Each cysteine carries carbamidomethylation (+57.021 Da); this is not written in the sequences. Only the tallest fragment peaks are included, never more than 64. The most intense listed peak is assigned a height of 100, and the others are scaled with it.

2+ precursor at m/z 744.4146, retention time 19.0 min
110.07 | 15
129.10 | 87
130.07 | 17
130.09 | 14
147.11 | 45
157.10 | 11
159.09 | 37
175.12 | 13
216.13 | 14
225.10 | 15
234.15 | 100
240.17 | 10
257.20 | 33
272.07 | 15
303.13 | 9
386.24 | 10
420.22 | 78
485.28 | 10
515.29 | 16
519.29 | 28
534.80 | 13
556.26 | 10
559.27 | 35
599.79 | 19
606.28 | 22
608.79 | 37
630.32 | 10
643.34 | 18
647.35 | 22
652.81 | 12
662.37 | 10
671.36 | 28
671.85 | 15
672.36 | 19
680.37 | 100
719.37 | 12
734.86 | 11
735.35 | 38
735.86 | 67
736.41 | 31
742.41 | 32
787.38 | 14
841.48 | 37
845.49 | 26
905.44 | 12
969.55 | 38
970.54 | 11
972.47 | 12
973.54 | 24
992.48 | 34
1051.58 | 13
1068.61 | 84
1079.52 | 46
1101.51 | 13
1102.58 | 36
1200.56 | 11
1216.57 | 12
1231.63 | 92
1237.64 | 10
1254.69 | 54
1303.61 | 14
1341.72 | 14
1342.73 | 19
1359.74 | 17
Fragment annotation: {"147.11": "y_1 +K", "234.15": "y_2 +S", "420.22": "y_3 +W", "519.29": "y_4 +V", "647.35": "y_5 +Q", "845.49": "y_7 +VV", "973.54": "y_8 +Q", "1102.58": "y_9 +E", "1231.63": "y_10 +E", "1359.74": "y_11 +K", "680.37": "y_11^2", "257.20": "b_2 +KK", "386.24": "b_3 +E", "515.29": "b_4 +E", "643.34": "b_5 +Q", "742.41": "b_6 +V", "841.48": "b_7 +V", "969.55": "b_8 +Q", "485.28": "b_8^2", "1068.61": "b_9 +V", "534.80": "b_9^2", "1254.69": "b_10 +W", "1341.72": "b_11 +S", "671.36": "b_11^2", "129.10": "y_1-18", "130.09": "y_1-17", "216.13": "y_2-18", "630.32": "y_5-17", "671.85": "y_11-17^2", "240.17": "b_2-17", "1051.58": "b_9-17", "1237.64": "b_10-17", "662.37": "b_11-18^2", "159.09": "imm(W)", "1342.73": "b_11+i"}
Interpretation: KKEEQVVQVWSK
Estimated probability: 99%
Alternative assignments: none in contention
Monoisotopic mass: 1486.8144 Da | Mass error: +0.2 ppm | Cleavages seen: 11 of 11 | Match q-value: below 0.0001 | Organism: Mus musculus | Order not shown by the fragments: none
Likely co-fragmented peptide: QCVENADLPEGEK [z=2] - y_5 559.27, y_6 672.36, y_7 787.38, y_9 972.47, y_10 1101.51

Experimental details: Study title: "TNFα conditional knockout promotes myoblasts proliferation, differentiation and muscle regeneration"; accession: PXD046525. Material from Mus musculus was analysed. Sample conditions: material: primary myoblasts; genotype: floxed control (Tnf flox); time: 2 days differentiation; extract: nuclear protein fraction. Proteins were subjected to digestion with trypsin. MS/MS on Orbitrap Exploris 480, fragmentation by HCD.